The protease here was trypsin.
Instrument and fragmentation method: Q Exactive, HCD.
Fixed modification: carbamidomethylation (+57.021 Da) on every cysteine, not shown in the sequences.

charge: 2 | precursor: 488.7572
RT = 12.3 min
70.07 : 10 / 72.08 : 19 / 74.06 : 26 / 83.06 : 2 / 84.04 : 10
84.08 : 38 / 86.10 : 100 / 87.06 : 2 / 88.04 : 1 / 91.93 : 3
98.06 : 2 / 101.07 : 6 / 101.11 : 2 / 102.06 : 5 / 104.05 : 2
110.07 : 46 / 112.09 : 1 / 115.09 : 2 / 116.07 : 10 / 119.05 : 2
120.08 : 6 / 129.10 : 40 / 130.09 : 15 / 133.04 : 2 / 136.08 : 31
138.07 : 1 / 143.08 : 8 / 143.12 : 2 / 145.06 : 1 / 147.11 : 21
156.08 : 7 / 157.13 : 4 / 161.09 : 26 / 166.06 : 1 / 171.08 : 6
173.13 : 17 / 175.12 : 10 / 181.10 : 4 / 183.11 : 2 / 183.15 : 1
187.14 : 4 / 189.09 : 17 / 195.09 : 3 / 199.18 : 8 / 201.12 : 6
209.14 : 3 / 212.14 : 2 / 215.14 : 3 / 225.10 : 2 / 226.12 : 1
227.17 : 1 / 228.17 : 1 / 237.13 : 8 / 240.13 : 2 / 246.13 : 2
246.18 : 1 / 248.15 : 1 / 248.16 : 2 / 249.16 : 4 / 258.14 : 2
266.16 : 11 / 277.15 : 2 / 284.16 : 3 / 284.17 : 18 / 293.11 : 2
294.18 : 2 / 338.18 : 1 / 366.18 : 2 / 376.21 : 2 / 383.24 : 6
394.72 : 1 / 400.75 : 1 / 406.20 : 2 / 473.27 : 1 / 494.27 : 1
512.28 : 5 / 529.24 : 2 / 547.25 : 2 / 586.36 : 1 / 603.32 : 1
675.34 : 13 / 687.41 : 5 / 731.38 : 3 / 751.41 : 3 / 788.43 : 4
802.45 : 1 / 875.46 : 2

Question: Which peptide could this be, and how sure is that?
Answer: TSLYEVHK
Estimated confidence: 99%

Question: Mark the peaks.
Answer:
Imm-V: 72.08
a1: 74.06
Imm-E-H2O: 84.04
Imm-K-NH3: 84.08
Imm-L/I: 86.10
Imm-K: 101.11
Imm-E: 102.06
Imm-H: 110.07
y1-H2O: 129.10
y1-NH3: 130.09
Imm-Y: 136.08
y1: 147.11
a2: 161.09
b2-H2O: 171.08
int. SL-CO: 173.13
int. SL-H2O: 183.11
b2: 189.09
int. SL: 201.12
int. VH-CO: 209.14
int. VH: 237.13
int. LY-CO: 249.16
y2-H2O: 266.16
int. LY: 277.15
b3-H2O: 284.16
y2: 284.17
int. YE: 293.11
y5++: 338.18
int. EVH: 366.18
y3: 383.24
y6++: 394.72
int. LYE: 406.20
y4-H2O: 494.27
y4: 512.28
int. YEVH: 529.24
y5: 675.34
y6: 788.43
y7: 875.46

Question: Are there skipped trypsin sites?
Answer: It has none.

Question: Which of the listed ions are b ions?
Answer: b2.

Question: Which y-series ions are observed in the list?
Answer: y1, y2, y3, y4, y5, y6 and y7.